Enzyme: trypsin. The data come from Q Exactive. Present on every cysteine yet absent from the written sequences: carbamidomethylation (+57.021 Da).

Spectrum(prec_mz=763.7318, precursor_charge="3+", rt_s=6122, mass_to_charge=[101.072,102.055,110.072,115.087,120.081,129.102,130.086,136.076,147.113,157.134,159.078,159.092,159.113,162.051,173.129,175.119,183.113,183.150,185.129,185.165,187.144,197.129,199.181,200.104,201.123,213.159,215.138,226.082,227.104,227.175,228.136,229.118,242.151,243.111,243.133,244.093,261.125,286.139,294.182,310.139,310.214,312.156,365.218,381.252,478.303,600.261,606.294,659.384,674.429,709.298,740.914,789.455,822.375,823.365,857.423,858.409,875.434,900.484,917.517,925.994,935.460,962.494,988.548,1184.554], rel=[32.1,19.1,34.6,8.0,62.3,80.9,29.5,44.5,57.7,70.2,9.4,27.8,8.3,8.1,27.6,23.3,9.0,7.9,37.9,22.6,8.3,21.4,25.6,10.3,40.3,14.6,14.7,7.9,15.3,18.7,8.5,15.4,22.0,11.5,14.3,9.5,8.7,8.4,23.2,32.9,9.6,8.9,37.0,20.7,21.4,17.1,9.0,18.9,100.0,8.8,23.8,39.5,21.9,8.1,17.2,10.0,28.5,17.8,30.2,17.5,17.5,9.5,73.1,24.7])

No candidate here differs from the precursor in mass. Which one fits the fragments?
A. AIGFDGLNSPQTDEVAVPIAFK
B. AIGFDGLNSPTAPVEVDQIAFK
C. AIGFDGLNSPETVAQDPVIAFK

C

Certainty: 0.99
Peak annotations:
  101.072 Imm-Q
  102.055 Imm-E
  120.081 Imm-F
  129.102 y1-H2O
  130.086 y1-NH3
  147.113 y1
  157.134 a2
  173.129 internal-TV-CO
  183.113 y3^2
  185.129 b2
  185.165 internal-VI-CO
  197.129 internal-PV
  200.104 internal-AQ
  201.123 internal-TV
  213.159 internal-VI
  227.104 internal-PE
  228.136 internal-LN
  242.151 b3
  244.093 internal-QD
  286.139 internal-DGL
  294.182 y2
  310.214 internal-PVI
  312.156 internal-DPV
  365.218 y3
  381.252 internal-PVIA
  478.303 y4
  674.429 y6
  789.455 y7
  857.423 b9-H2O
  858.409 b9-NH3
  875.434 b9
  900.484 y8-NH3
  917.517 y8
  988.548 y9
  1184.554 b12-H2O